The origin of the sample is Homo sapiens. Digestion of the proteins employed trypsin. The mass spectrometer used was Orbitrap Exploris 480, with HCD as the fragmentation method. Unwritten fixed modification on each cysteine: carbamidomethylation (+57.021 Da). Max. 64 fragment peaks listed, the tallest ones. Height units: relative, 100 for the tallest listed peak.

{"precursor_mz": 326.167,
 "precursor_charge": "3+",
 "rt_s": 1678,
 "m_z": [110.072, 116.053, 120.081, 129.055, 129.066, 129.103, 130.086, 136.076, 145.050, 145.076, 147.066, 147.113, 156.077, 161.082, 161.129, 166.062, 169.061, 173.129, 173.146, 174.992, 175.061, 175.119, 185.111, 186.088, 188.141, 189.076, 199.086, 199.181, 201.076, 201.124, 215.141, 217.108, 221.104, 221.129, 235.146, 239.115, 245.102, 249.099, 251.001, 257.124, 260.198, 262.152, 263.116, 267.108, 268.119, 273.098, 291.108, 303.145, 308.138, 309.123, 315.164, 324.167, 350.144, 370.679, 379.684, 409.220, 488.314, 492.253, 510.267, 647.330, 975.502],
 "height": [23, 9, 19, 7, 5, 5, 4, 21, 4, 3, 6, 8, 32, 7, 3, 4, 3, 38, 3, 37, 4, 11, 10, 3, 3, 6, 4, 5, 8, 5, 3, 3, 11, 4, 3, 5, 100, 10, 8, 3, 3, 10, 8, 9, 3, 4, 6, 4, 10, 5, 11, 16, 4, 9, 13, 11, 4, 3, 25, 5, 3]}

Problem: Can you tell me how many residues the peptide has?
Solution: A total of 8 residues.

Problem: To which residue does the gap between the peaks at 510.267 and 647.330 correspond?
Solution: Here the gap is 137.063, a match for histidine (H) with its residue mass of 137.059.

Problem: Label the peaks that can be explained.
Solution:
175.119,y1 +R
262.152,y2 +S
409.220,y3 +F
510.267,y4 +T
647.330,y5 +H
324.167,y5 2+
201.124,b2 +SL
492.253,y4-H2O
315.164,y5-H2O 2+
379.684,y6-H2O 2+
173.129,a2
110.072,H immonium
120.081,F immonium

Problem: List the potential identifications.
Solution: SLEHTFSR (99%)

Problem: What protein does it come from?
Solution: UDP-glucuronosyltransferase 1A6 (UGT1A6, P19224), residues 177 to 184.

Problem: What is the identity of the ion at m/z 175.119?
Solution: The peak at m/z 175.119 is y1: the last residue (R), charge 1+.

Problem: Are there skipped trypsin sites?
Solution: None.

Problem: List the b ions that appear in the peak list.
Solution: b2.